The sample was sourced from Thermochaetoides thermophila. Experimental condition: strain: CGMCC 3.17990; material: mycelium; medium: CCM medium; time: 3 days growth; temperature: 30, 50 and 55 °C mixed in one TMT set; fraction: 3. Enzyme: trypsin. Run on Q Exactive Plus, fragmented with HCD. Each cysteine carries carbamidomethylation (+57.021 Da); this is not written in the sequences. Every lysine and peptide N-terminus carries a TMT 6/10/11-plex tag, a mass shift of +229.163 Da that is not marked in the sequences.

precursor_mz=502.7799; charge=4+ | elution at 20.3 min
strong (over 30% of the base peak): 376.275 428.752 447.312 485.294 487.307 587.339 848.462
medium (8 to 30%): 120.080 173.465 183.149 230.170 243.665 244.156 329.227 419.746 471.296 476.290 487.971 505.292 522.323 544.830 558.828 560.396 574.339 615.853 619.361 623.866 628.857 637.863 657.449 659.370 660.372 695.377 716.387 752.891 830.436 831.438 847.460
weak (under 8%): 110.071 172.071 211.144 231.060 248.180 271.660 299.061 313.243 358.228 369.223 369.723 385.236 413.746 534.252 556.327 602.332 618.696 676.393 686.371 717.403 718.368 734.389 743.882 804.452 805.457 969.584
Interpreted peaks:
* 376.275 = y1 +K
* 619.361 = y3 +DQ
* 734.389 = y4 +N(deam)
* 385.236 = b4 2+
* 428.752 = b5 2+ +S
* 969.584 = b6 +L
* 485.294 = b6 2+
* 558.828 = b7 2+ +F
* 587.339 = b8 2+ +G
* 637.863 = b9 2+ +T
* 695.377 = b10 2+ +N(deam)
* 752.891 = b11 2+ +D
* 487.307 = y2-NH3
* 244.156 = y2-NH3 2+
* 602.332 = y3-NH3
* 419.746 = b5-H2O 2+
* 476.290 = b6-H2O 2+
* 628.857 = b9-H2O 2+
* 686.371 = b10-H2O 2+
* 743.882 = b11-H2O 2+
* 231.060 = int N(deam)D
* 110.071 = H immonium
* 120.080 = F immonium
* 230.170 = tag ion
Call: RVFHSLFGTN(deam)DQK - 0.99
Mods: deamidation on N10
Molecular formula: C85[13C]8H144N22[15N]2O25
Monoisotopic mass: 2007.0944 Da
Precursor mass error: -1.9 ppm
Matched intensity: 50%
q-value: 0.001
Organism: Chaetomium thermophilum
Precursor neutral mass: 2007.090 Da